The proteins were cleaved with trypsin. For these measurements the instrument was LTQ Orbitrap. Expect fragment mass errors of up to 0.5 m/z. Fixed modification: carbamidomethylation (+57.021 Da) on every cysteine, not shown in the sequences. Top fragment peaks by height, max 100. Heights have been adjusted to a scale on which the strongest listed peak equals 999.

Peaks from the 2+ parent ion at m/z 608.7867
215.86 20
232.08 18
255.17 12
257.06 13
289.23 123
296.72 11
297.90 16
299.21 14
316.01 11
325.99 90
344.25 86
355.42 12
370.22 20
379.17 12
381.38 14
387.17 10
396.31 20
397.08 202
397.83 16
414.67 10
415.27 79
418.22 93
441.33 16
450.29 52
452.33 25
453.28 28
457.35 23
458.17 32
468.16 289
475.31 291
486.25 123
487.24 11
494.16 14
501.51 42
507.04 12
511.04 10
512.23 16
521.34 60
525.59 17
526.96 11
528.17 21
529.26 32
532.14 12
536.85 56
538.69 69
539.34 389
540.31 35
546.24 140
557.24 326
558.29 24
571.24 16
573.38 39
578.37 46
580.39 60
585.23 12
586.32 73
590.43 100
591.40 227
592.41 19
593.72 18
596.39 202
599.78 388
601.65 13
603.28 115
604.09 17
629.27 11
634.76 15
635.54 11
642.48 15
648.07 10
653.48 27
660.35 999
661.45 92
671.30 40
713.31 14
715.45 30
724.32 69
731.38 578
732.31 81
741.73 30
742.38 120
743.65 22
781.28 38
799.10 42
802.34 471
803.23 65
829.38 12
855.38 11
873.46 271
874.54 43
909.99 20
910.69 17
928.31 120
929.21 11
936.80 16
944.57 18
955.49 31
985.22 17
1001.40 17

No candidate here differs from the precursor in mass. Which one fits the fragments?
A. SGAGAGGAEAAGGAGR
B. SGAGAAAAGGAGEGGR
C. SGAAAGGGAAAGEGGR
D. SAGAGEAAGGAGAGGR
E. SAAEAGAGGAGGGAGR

(B)
Counting the matched b and y ions gives 11 for A, 24 for B, 19 for C, 10 for D and 7 for E.

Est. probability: 99%
Identified fragments: 289.23: y(3), 418.22: y(4), 475.31: y(5), 546.24: y(6), 603.28: y(7), 660.35: y(8), 731.38: y(9), 802.34: y(10), 873.46: y(11), 536.85: y(14)++, 344.25: b(5), 415.27: b(6), 486.25: b(7), 557.24: b(8), 671.30: b(10), 742.38: b(11), 928.31: b(13), 397.08: b(6)-H2O, 468.16: b(7)-H2O, 539.34: b(8)-H2O, 596.39: b(9)-H2O, 724.32: b(11)-H2O, 599.78: precursor-H2O++, 487.24: b(7) M+1, 540.31: b(8)-H2O M+1, 558.29: b(8) M+1, 604.09: y(7) M+1, 661.45: y(8) M+1, 732.31: y(9) M+1, 803.23: y(10) M+1, 874.54: y(11) M+1, 929.21: b(13) M+1